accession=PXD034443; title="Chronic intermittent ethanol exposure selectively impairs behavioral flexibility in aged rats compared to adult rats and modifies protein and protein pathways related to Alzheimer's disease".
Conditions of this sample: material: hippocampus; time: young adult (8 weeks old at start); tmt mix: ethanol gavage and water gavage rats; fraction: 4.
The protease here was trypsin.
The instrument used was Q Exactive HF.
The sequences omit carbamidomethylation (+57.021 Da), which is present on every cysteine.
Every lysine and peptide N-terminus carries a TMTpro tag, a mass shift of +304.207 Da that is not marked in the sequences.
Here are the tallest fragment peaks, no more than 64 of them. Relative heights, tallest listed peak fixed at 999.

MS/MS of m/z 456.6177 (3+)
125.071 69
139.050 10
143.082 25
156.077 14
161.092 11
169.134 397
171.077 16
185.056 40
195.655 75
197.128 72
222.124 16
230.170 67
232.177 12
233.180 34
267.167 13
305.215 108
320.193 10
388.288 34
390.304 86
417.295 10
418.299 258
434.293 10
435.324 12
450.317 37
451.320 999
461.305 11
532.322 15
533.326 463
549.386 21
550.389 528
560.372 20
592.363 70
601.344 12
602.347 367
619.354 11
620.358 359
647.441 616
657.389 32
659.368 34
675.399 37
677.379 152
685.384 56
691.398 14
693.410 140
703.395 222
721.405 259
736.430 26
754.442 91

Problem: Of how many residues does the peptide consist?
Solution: Residue count: 7.

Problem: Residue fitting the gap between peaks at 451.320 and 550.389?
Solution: The interval measures 99.069 and matches valine (V), residue mass 99.068.

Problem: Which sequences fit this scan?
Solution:
  IDSTPVK [99%]

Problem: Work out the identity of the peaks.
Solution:
451.320 y1
647.441 y3
550.389 y2
533.326 b2
169.134 PV-CO internal
602.347 b3-H2O
620.358 b3
721.405 b4
418.299 b1
703.395 b4-H2O
693.410 a4
305.215 tag ion
390.304 a1
197.128 PV internal
592.363 a3
434.293 y1-NH3

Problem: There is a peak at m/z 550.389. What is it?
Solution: m/z 550.389 is labelled y2, which refers to the last 2 residues (VK), charge 1+.

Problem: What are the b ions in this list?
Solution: b1, b2, b3 and b4.

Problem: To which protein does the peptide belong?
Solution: Ras-related protein Rab-1B (Rab1b, P10536), residues 188 to 194; the same sequence is also encoded elsewhere (other genes: 1).

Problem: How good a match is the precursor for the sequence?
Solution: Referenced to the computed m/z of 456.6178, the error is -0.3 ppm.